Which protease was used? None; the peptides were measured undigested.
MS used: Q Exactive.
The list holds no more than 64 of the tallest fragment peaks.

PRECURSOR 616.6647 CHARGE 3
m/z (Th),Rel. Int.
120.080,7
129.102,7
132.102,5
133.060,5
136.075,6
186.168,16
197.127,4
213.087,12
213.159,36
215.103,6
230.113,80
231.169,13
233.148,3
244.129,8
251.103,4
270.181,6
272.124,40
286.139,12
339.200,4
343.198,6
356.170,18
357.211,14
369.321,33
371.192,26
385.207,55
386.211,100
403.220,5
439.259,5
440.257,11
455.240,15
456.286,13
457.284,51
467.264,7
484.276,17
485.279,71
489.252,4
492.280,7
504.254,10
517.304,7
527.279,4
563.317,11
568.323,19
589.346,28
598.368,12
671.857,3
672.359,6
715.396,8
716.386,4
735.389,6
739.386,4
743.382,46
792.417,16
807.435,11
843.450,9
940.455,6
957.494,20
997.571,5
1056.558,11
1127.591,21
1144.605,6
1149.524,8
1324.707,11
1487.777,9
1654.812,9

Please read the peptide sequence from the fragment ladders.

With m/z 616.6647 and charge 3+, the precursor has a neutral mass of 1846.972 Da.

y series (read from the C-terminus; start 19.018, water plus a proton):
y1 133.060: +114.042 = N
y2 230.113: +97.053 = P
y3 343.198: +113.085 = L/I
y 792.417: +449.219 = unidentified residues
End of the y ladder to MH+: 1055.56 = unidentified residues

For the b series, read from the N-terminus and start from a proton (1.007):
b 356.170: +355.163 = unidentified residues
b 455.240: +99.070 = V
b 568.323: +113.083 = L/I
b 715.396: +147.073 = F
b 843.450: +128.054 = Q
b 957.494: +114.044 = N
b 1056.558: +99.064 = V
b 1127.591: +71.033 = A

Across the two ladders, b 1127.591 to the complement of y 343.198: 378.20 = unidentified residues

Partial sequence: <355.163>VLFQNVA<378.20>LPN. Each L may be isoleucine.

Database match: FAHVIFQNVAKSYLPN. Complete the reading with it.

- FAH: calculated 355.164, observed 355.163
- KSY: calculated 378.190, observed 378.20
The whole peptide comes to 1846.973 Da, against 1846.972 measured.

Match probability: 0.99
Interpreted peaks: imm F (120.080), y1 (133.060), imm Y (136.075), y2-NH3 (213.087), y2 (230.113), y3 (343.198), b3 (356.170), b4 (455.240), int(KSYL) (492.280), b5 (568.323), b12^2+ (671.857), b12^2+ iso1 (672.359), b6 (715.396), y7 (792.417), b7 (843.450), b8-NH3 (940.455), b8 (957.494), b9 (1056.558), b10 (1127.591), b12-H2O (1324.707), b13-H2O (1487.777)